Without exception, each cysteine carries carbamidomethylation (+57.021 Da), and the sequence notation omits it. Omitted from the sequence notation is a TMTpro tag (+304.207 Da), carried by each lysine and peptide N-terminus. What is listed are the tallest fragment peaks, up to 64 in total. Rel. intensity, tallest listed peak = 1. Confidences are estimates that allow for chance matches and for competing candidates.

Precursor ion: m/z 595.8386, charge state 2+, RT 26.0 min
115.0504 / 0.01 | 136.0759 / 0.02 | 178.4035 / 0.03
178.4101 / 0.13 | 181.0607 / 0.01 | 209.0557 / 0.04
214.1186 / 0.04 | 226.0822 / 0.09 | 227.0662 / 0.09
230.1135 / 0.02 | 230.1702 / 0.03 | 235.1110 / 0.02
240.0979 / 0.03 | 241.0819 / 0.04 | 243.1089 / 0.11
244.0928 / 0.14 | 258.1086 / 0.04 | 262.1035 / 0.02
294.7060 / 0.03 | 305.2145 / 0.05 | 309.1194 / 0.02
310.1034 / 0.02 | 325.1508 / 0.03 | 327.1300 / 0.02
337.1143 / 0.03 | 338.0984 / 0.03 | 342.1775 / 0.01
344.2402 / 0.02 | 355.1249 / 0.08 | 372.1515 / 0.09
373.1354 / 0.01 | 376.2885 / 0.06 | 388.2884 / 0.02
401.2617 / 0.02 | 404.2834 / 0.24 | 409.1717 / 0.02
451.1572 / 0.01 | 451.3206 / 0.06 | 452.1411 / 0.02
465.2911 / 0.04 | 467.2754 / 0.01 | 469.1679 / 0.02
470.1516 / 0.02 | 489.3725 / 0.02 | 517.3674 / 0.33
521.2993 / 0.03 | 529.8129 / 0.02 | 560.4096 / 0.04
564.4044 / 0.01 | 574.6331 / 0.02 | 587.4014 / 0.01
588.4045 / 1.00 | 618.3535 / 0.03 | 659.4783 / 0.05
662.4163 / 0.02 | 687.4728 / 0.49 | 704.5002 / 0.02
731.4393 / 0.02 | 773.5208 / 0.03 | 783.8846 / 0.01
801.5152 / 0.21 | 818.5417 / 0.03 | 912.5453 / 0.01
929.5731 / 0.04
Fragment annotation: 115.05 = y1-H2O, 214.12 = VN internal, 230.11 = QE-CO internal, 240.10 = QE-H2O internal, 243.11 = NQ internal, 244.09 = y2-H2O, 258.11 = QE internal, 262.10 = y2, 305.21 = tag ion, 342.18 = VNQ internal, 372.15 = y3-H2O, 373.14 = y3-NH3, 376.29 = a1, 404.28 = b1, 489.37 = a2, 517.37 = b2, 560.41 = a3, 588.40 = b3, 659.48 = a4, 687.47 = b4, 773.52 = a5, 801.52 = b5, 912.55 = b6-NH3, 929.57 = b6
Likeliest peptide: VLAVNQEN
Estimated probability: 99%
Modifications: only the fixed ones | Bond coverage: 6 of 7 | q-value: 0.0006 | Peptide ends: one end was not made by the enzyme

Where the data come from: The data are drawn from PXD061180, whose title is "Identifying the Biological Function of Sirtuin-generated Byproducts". Sample: Homo sapiens. Conditions of this sample: strain: HCT116; material: cell lysate; extract: soluble fraction after 48-58 °C heat gradient; multiplexed treatments: water control, O-acetyl-ADP-ribose, ADP-ribose, nicotinamide, NAD, AMP (1 mM each). For digestion, trypsin was used. How were the spectra acquired? On Orbitrap Fusion Lumos, using HCD.